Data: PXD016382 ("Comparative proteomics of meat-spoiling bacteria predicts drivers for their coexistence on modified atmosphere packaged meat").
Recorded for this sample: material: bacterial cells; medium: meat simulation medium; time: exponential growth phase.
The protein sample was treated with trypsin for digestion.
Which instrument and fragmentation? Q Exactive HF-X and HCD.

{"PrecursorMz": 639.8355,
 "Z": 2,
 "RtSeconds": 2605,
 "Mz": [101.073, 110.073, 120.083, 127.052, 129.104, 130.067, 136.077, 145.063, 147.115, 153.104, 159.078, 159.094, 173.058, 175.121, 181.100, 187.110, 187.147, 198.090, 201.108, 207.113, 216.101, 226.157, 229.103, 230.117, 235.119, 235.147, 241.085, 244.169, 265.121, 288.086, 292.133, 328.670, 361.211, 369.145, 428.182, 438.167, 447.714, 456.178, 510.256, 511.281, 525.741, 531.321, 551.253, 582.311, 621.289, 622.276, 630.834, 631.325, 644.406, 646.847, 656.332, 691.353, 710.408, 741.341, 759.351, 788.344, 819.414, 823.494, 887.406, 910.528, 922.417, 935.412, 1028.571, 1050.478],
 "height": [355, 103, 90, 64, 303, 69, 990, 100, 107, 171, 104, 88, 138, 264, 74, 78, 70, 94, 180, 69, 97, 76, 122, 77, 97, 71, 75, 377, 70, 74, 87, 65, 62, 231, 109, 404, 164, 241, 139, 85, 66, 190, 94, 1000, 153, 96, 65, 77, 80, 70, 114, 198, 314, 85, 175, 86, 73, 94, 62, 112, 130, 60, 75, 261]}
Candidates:
1. (pyro)-QEQSLKPFYR - 0.99
Explained intensity: 49%; Cleavages seen: 6 of 9; Precursor neutral mass: 1277.656 Da; Order taken from the database: Q1-E2, P7-Y9
Peak identities: imm(Q) at 101.073 | imm(F) at 120.083 | imm(Y) at 136.077 | y1 at 175.121 | int QS-18 at 198.090 | int QS at 216.101 | int KP at 226.157 | b2 at 241.085 | b3 at 369.145 | a4 at 428.182 | b4-18 at 438.167 | b4 at 456.178 | y8-17^2 at 511.281 | b5-18 at 551.253 | y4 at 582.311 | p-18^2 at 630.834 | p-17^2 at 631.325 | y5 at 710.408 | y6 at 823.494 | y7 at 910.528